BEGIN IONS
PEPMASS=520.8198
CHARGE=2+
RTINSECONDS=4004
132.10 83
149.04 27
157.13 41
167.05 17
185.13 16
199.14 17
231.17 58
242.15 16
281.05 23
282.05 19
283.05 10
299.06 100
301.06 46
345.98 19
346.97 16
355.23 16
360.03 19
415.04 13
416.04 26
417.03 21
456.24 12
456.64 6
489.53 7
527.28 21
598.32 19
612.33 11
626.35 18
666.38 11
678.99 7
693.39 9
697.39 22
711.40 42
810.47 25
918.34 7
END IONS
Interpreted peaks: 132.10 is y1; 231.17 is y2; 711.40 is b8; 157.13 is a2; 810.47 is b9; 355.23 is b4; 185.13 is b2; 242.15 is b3; 612.33 is b7; 693.39 is b8-H2O
Putative peptide: AIGIAEGVVVI [confident]
Modifications: none
Molecular formula: C48H85N11O14
Intensity explained: 39%
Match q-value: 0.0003

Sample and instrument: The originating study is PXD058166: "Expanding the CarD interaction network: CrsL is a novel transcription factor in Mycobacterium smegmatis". The biological source of the sample is Mycolicibacterium smegmatis. FLAG pull-downs were used to find interaction partners of the essential transcription factor CarD and of ApeB in Mycobacterium smegmatis. Eluates from CarD-FLAG, ApeB-FLAG and untagged wild-type strains were analysed at exponential and stationary growth phase, one run each. The sample was digested using trypsin. The spectra come from Orbitrap Fusion Lumos, and fragmentation was by HCD.